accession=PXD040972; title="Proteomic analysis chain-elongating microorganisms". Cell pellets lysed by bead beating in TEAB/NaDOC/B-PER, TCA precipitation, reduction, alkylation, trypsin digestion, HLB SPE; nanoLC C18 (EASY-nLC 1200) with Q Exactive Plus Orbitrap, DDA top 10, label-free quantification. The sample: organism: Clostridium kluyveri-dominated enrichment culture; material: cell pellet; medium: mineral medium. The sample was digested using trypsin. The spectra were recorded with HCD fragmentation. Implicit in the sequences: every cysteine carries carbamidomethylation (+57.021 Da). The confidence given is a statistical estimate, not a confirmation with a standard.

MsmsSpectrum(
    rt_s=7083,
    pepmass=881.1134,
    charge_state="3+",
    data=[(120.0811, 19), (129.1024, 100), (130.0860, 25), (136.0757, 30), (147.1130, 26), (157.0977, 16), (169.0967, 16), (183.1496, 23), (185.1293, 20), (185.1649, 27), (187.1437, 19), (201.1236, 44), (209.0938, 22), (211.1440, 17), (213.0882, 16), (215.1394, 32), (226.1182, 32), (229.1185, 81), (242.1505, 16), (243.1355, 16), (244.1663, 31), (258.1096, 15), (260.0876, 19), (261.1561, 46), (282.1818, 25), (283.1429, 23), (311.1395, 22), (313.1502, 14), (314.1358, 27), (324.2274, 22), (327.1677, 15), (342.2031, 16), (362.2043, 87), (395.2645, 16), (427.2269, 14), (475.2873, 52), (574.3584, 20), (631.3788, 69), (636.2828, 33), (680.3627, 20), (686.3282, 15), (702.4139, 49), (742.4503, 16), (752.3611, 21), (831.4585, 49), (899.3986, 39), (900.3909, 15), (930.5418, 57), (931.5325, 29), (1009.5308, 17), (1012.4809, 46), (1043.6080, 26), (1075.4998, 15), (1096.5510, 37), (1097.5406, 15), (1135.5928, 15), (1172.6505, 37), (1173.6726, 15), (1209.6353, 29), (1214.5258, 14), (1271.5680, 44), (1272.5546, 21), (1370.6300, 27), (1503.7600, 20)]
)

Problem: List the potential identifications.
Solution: DLGIHSEM[Oxidation]ISDGVVELVEAGVITNK - 99%

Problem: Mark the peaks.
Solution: 147.1130 y1 +K | 261.1561 y2 +N | 362.2043 y3 +T | 475.2873 y4 +I | 574.3584 y5 +V | 631.3788 y6 +G | 702.4139 y7 +A | 831.4585 y8 +E | 1043.6080 y10 +LV | 1172.6505 y11 +E | 229.1185 b2 +DL | 752.3611 b7 | 899.3986 b8 +M[Oxidation] | 1012.4809 b9 +I | 1214.5258 b11 +SD | 1271.5680 b12 +G | 636.2828 b12++ | 1370.6300 b13 +V | 129.1024 y1-H2O | 130.0860 y1-NH3 | 201.1236 a2 | 157.0977 GV internal | 187.1437 IT-CO internal | 215.1394 IT internal | 243.1355 EL internal | 258.1096 EAG internal | 260.0876 SDG internal | 342.2031 VEL internal

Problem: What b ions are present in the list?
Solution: b2, b7, b8, b9, b11, b12 and b13.

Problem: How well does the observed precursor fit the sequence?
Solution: Computed m/z 881.1178, giving -5.0 ppm error.

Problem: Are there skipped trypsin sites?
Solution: It has none.